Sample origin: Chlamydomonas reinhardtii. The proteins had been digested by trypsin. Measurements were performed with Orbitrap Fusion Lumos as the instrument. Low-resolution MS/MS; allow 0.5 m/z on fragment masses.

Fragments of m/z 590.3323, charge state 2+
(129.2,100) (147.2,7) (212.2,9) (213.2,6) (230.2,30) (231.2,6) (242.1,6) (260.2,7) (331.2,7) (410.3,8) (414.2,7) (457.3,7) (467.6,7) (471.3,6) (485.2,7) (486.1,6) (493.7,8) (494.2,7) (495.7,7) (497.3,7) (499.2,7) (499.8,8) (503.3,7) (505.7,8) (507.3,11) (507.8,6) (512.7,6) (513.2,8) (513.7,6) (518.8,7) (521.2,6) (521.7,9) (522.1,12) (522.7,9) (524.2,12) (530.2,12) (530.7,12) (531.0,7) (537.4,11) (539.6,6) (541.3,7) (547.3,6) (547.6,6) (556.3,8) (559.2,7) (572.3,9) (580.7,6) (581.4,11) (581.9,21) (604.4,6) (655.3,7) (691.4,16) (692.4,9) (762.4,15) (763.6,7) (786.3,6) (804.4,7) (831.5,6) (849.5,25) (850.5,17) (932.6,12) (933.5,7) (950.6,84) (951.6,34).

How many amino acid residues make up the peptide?
12 residues.

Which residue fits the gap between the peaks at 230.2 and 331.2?
A residue mass of 101.0, that of threonine (T), matches the observed gap of 101.0.

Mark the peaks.
y1-H2O+	129.2
y10+	950.6
y10+ iso1	951.6
b2+	230.2
y9+	849.5
y9+ iso1	850.5
y7+	691.4
y8+	762.4
y10-H2O+	932.6
precursor-H2O++	581.4
y7+ iso1	692.4
b2-H2O+	212.2
y2+	260.2
b6-NH3+	559.2
b9-NH3+	804.4
b3+	331.2
y1+	147.2
y6+	604.4
b5-H2O+	471.3
y2-H2O+	242.1
y9-H2O+	831.5
y5+	547.3

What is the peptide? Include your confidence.
TKTSASGTSVLK
Conf.: 0.99

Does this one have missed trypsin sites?
Missed cleavages: 1; C-terminal to K2.

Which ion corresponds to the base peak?
m/z 129.2, ion y1-H2O+, the last residue (K), charge 1+ after loss of water.